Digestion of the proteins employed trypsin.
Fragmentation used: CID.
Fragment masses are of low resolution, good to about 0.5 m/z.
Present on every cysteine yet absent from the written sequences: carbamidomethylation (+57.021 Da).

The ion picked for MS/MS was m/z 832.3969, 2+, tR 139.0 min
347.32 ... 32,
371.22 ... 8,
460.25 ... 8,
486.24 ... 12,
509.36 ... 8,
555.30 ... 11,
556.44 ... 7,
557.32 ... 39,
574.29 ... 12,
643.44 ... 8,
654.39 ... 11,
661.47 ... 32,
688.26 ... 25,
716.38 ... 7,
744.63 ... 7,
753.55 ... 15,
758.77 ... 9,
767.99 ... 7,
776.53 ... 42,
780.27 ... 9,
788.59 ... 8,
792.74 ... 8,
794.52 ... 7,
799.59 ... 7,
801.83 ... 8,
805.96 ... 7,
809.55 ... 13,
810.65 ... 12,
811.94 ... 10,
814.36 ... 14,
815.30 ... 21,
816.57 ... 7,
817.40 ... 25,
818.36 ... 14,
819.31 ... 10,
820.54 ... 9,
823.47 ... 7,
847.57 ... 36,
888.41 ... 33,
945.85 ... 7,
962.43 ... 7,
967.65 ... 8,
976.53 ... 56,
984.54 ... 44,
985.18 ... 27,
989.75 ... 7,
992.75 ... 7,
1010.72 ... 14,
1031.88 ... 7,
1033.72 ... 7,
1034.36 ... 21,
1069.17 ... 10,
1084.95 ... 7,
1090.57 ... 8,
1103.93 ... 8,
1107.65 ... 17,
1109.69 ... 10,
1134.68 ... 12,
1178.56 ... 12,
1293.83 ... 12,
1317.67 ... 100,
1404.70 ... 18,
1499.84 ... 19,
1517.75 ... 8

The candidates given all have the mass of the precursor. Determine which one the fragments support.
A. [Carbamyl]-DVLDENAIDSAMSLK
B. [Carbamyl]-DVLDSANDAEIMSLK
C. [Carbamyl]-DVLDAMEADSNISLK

Chosen: C ([Carbamyl]-DVLDAMEADSNISLK). Match counts for b and y ions: 9 for A, 10 for B and 21 for C.

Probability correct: 0.90
Fragment ions:
| m/z | ion |
|---|---|
| 1317.67 | b12+ |
| 976.53 | y9+ |
| 776.53 | y7+ |
| 557.32 | b5+ |
| 847.57 | y8+ |
| 888.41 | b8+ |
| 661.47 | y6+ |
| 347.32 | y3+ |
| 688.26 | b6+ |
| 817.40 | b7+ |
| 1404.70 | b13+ |
| 1107.65 | y10+ |
| 753.55 | y14++ |
| 818.36 | b7+ 13C |
| 574.29 | y5+ |
| 1178.56 | y11+ |
| 486.24 | b4+ |
| 460.25 | y4+ |
| 1517.75 | b14+ |
| 1090.57 | b10+ or y10-NH3+ |
| 643.44 | y6-H2O+ |
| 371.22 | b3+ |
| 744.63 | y14-H2O++ |
| 823.47 | prec-H2O++ |